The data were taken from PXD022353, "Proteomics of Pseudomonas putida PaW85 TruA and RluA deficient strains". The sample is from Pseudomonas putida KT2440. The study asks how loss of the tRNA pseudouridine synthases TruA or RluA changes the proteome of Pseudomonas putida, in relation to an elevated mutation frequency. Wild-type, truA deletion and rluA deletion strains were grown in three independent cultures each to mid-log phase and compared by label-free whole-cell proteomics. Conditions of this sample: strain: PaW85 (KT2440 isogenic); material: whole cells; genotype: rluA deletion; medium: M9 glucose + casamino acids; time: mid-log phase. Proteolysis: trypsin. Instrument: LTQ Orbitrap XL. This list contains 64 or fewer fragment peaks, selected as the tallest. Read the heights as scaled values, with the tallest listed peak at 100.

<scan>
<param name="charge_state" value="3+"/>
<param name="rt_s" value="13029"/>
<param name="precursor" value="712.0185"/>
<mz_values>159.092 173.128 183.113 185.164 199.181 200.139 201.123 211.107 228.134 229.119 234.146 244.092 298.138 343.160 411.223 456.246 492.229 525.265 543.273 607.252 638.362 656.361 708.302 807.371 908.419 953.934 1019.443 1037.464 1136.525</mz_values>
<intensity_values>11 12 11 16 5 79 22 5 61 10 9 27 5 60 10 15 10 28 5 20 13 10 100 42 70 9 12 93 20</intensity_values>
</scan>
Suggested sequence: NLDLSIVDQVETVTDEESK [99%]
Modified residues: none; Elemental formula: C89H148N22O38; Calculated monoisotopic mass: 2133.0325 Da; Mass error: +0.6 ppm; Source protein: Cysteine synthase (cysK, Q88E95); Observed mass: 2133.034 Da; Residues whose order the peaks leave open: N1-L2, V7-Q9, S18-K19
Assignments:
| m/z | ion |
|---|---|
| 173.128 | int LS-CO |
| 183.113 | int LS-H2O |
| 200.139 | a2 |
| 201.123 | int LS |
| 211.107 | b2-NH3 |
| 228.134 | b2 |
| 229.119 | int LD |
| 234.146 | y2 |
| 244.092 | int DQ |
| 343.160 | b3 |
| 456.246 | b4 |
| 492.229 | y4 |
| 525.265 | b5-H2O |
| 543.273 | b5 |
| 607.252 | y5 |
| 656.361 | b6 |
| 708.302 | y6 |
| 807.371 | y7 |
| 908.419 | y8 |
| 1019.443 | y9-H2O |
| 1037.464 | y9 |
| 1136.525 | y10 |